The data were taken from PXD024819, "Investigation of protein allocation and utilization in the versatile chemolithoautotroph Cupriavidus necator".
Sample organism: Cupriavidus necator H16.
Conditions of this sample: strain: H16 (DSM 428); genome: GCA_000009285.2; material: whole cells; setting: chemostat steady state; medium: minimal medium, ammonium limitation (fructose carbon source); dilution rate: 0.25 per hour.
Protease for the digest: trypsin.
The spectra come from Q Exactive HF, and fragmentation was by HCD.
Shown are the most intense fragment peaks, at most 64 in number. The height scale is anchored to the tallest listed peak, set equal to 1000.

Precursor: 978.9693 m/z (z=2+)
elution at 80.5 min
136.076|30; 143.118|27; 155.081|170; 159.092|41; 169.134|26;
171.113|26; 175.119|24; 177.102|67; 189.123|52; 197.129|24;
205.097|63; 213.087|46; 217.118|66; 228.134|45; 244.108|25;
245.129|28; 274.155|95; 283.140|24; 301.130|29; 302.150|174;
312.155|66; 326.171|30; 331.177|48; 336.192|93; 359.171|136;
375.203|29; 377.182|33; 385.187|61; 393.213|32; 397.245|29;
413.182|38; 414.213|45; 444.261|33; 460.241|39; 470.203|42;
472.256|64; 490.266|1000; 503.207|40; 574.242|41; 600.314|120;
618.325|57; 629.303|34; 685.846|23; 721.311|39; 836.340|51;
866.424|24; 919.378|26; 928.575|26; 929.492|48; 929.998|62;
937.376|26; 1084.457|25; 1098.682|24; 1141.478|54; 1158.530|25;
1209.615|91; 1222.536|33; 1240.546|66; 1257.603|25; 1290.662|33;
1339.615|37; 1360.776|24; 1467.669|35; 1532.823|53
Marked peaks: 189.123 y2 +GI, 336.192 y3 +F, 393.213 y4 +G, 490.266 y5 +P, 618.325 y6 +Q, 244.108 b2 +WG, 503.207 b4 +MQ, 574.242 b5 +A, 721.311 b6 +F, 836.340 b7 +D, 1084.457 b9 +TF, 1141.478 b10 +G, 1240.546 b11 +V, 1339.615 b12 +V, 1467.669 b13 +Q, 171.113 y2-H2O, 375.203 y4-H2O, 919.378 b8-H2O, 1222.536 b11-H2O, 155.081 internal-PG, 177.102 internal-FG-CO, 205.097 internal-FG, 228.134 internal-VQ, 283.140 internal-QPG, 302.150 internal-PGF, 359.171 internal-PGFG, 159.092 W immonium
Proposed peptide: WGMQAFDTFGVVQPGFGI (prob. 0.99)
Formula: C93H129N21O24S | Precursor error: +0.0 ppm | Explained intensity: 61% | Bond coverage: 13 of 17 | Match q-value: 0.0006 | Protein match: Aconitate hydratase (acnA, Q0K8F1) | Neutral mass: 1955.924 Da | Peptide ends: one end was not made by the enzyme | Residues whose order the peaks leave open: W1-G2, M3-Q4, T8-F9, G17-I18